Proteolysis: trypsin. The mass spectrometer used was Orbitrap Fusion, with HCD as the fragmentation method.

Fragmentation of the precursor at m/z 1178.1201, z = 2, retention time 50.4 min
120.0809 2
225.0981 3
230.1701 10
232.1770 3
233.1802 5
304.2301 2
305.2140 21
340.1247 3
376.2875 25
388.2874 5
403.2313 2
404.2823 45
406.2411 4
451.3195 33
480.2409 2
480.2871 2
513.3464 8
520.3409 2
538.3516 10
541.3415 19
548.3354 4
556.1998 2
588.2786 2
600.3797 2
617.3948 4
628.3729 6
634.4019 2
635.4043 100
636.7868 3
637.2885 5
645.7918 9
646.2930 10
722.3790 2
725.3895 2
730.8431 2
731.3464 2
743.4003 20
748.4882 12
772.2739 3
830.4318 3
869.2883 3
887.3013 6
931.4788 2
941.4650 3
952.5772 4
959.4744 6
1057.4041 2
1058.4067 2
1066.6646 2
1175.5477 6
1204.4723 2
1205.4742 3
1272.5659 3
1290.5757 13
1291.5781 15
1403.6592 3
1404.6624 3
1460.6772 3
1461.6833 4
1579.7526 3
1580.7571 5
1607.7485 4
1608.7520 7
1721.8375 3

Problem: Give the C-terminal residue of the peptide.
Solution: That is lysine (K).

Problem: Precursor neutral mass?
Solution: By the relation M = (m/z − 1.00728) × 2, M is 2354.226 Da.

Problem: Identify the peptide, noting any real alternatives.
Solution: (tmtpro)-VHSDSETDDIGFIPSK(tmtpro)
Probability: 99%
Competing matches: none found

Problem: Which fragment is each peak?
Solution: 120.0809 (imm. F), 225.0981 (int(HS)), 305.2140 (intact tag), 340.1247 (int(HSD)), 376.2875 (a1), 404.2823 (b1), 451.3195 (y1), 513.3464 (a2), 520.3409 (y2-H2O), 538.3516 (y2), 541.3415 (b2), 588.2786 (b8 2+), 600.3797 (a3), 617.3948 (y3-H2O), 628.3729 (b3), 635.4043 (y3), 636.7868 (b9-H2O 2+), 637.2885 (b9-H2O 2+ 13C), 645.7918 (b9 2+), 646.2930 (b9 2+ 13C), 725.3895 (b4-H2O), 730.8431 (b11 2+), 731.3464 (b11 2+ 13C), 743.4003 (b4), 748.4882 (y4), 830.4318 (b5), 931.4788 (a6), 941.4650 (b6-H2O), 952.5772 (y6), 959.4744 (b6), 1175.5477 (b8), 1272.5659 (b9-H2O), 1290.5757 (b9), 1291.5781 (b9 13C), 1403.6592 (b10), 1404.6624 (b10 13C), 1460.6772 (b11), 1461.6833 (b11 13C), 1579.7526 (a12), 1580.7571 (a12 13C), 1607.7485 (b12)

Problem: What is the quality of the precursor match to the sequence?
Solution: The computed m/z is 1178.1198; the error is therefore +0.2 ppm.

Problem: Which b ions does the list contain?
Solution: b1, b2, b3, b4, b5, b6, b8, b9, b10, b11 and b12.

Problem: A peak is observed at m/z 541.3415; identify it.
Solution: Assignment for m/z 541.3415: b2, i.e. the first 2 residues (VH), charge 1+.

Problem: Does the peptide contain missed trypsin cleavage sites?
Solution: None were missed.